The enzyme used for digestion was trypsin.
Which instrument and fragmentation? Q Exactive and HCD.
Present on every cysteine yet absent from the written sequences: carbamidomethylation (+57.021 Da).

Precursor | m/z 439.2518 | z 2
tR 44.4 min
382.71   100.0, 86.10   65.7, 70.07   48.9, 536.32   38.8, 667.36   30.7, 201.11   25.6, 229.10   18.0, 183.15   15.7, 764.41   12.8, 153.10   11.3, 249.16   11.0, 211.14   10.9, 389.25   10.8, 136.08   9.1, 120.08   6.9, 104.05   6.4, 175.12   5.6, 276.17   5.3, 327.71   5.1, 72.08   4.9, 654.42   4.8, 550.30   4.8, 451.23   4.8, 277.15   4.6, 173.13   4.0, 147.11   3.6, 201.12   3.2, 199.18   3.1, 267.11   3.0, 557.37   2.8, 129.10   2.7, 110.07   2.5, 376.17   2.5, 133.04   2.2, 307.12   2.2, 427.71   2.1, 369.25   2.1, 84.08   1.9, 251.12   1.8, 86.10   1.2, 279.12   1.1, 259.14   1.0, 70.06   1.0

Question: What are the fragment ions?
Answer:
y1 +R	175.12
y2 +T	276.17
y3 +L	389.25
y4 +F	536.32
y5 +M	667.36
y6 +P	764.41
y6^2	382.71
b2 +LP	211.14
y2-NH3	259.14
a2	183.15
internal PM-CO	201.11
internal PM	229.10
internal MF-CO	251.12
internal MF	279.12
internal PMF	376.17
imm P	70.07
imm L/I	86.10
imm M	104.05
imm F	120.08

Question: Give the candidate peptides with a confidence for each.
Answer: LPMFLTR [0.99]

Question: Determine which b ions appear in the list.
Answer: b2.

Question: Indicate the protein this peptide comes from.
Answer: Cytosolic purine 5'-nucleotidase (PSYICH_LOCUS2257, A0A9P0CLU3), residues 269 to 275.